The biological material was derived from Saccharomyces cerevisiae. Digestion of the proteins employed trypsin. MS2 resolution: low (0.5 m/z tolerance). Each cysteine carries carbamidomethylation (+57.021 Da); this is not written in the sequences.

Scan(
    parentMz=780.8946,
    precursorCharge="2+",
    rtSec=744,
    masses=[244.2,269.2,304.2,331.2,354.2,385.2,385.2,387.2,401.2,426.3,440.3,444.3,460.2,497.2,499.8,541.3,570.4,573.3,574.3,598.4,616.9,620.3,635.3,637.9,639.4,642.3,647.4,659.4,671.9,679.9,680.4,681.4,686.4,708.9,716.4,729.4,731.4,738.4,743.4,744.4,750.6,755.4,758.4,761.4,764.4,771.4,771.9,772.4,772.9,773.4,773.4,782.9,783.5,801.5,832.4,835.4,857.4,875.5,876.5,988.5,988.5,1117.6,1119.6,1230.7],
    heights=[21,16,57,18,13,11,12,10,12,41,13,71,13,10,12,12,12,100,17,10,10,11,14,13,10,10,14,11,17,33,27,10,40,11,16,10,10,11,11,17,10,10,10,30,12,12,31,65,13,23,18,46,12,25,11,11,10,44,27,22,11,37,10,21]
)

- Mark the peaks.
  304.2 → y2+ +ER
647.4 → y5+ +TLE
761.4 → y6+ +N
875.5 → y7+ +N
988.5 → y8+ +I
1117.6 → y9+ +E
1230.7 → y10+ +I
679.9 → y11++ +K
331.2 → b3+ +SDK
444.3 → b4+ +I
573.3 → b5+ +E
686.4 → b6+ +I
743.4 → y6-H2O+
744.4 → y6-NH3+
857.4 → y7-H2O+
426.3 → b4-H2O+
783.5 → b7-NH3+
771.9 → precursor-H2O++
574.3 → b5+ 13C
876.5 → y7+ 13C

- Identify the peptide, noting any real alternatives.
  SDKIEINNTLEER
P(correct): 99%
Runners-up: none